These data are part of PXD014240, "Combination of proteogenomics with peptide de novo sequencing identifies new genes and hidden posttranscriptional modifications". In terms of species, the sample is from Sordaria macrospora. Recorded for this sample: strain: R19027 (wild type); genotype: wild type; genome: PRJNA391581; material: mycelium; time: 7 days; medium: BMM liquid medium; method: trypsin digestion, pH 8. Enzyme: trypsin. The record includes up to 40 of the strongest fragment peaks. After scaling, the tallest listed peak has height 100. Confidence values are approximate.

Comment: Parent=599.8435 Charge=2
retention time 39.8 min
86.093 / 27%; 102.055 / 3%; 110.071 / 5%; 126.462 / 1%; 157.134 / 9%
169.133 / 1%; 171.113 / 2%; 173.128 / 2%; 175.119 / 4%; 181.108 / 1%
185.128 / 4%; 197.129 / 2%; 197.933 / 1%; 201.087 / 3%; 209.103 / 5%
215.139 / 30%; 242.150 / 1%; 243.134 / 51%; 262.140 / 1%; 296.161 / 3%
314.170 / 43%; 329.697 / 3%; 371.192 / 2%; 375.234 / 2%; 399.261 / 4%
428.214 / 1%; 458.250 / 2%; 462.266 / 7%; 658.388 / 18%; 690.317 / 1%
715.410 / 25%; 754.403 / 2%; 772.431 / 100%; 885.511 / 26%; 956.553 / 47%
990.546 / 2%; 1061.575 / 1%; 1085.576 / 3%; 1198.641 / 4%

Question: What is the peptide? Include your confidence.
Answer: LEALGGPVSTVR, confident, 99%

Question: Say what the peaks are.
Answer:
- y1, 175.119
- y3, 375.234
- y4, 462.266
- y6, 658.388
- y6 2+, 329.697
- y7, 715.410
- y8, 772.431
- y9, 885.511
- y10, 956.553
- b2, 243.134
- b3, 314.170
- b3-H2O, 296.161
- a2, 215.139
- internal-AL-CO, 157.134
- internal-PV-CO, 169.133
- internal-LG, 171.113
- internal-AL, 185.128
- internal-PV, 197.129
- internal-EA, 201.087
- internal-ALG, 242.150
- internal-EALG, 371.192
- Imm-E, 102.055

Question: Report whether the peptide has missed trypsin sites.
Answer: There are none.